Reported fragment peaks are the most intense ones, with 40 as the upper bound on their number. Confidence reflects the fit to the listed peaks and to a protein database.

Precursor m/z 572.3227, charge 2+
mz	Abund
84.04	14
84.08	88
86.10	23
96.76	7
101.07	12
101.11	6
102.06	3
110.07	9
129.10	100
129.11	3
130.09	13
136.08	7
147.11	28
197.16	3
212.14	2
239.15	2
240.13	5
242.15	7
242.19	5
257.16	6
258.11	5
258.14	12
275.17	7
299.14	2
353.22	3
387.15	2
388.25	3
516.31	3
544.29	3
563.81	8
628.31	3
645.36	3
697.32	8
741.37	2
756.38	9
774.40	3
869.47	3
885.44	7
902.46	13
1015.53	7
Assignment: KLQEEQLQK
Certainty: 99%
Modifications: none
Intensity explained: 85%
Order not shown by the fragments: none
Explained peaks:
E-H2O immonium: 84.04
K-NH3 immonium: 84.08
L/I immonium: 86.10
Q immonium: 101.07
a1: 101.11
E immonium: 102.06
y1-H2O: 129.10
y1-NH3: 130.09
y1: 147.11
b2: 242.19
y2-H2O: 257.16
y2-NH3: 258.14
y2: 275.17
b3-NH3: 353.22
int(QEE): 387.15
y3: 388.25
y4: 516.31
prec-NH3++: 563.81
y5: 645.36
b6: 756.38
y6: 774.40
b7: 869.47
y7-NH3: 885.44
y7: 902.46
y8: 1015.53

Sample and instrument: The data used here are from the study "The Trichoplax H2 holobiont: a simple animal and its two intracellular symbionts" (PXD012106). Source organism: Trichoplax sp. H2. Conditions of this sample: material: whole animals. The digestion used trypsin. Spectra were acquired by HCD fragmentation; the instrument was Q Exactive.